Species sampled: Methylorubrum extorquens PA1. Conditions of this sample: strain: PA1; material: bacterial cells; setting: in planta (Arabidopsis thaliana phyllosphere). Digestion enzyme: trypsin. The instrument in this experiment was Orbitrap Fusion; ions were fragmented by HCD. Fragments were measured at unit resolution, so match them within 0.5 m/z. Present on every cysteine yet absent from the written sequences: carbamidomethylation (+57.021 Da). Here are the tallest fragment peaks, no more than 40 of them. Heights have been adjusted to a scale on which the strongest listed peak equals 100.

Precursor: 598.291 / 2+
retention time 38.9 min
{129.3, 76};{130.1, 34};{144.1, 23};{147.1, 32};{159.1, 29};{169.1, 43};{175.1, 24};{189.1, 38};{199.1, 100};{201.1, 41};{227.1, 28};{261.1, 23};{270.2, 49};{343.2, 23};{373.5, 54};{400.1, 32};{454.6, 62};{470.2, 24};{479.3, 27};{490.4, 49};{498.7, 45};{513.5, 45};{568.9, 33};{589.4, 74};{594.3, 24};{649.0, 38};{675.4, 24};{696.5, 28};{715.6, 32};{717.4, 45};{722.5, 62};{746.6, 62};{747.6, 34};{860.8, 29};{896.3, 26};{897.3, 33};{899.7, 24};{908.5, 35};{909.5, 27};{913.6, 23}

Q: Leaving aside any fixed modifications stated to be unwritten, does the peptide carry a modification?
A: No, there is none to report.

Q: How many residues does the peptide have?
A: It contains 10 residues.

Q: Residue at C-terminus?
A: Lysine (K)

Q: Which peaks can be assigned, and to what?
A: 147.1 -> y1, 261.1 -> y2, 479.3 -> y4, 594.3 -> y5, 722.5 -> y6, 908.5 -> y7, 490.4 -> y8++, 717.4 -> b6, 199.1 -> b2-H2O, 270.2 -> b3-H2O, 189.1 -> a2, 589.4 -> precursor-H2O++, 159.1 -> W immonium

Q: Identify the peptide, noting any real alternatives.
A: DTAWKDFANK, secure

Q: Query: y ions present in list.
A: y1, y2, y4, y5, y6, y7 and y8.

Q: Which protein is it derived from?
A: C4-dicarboxylate ABC transporter (dctP, A0A1S1P477), residues 316 to 325.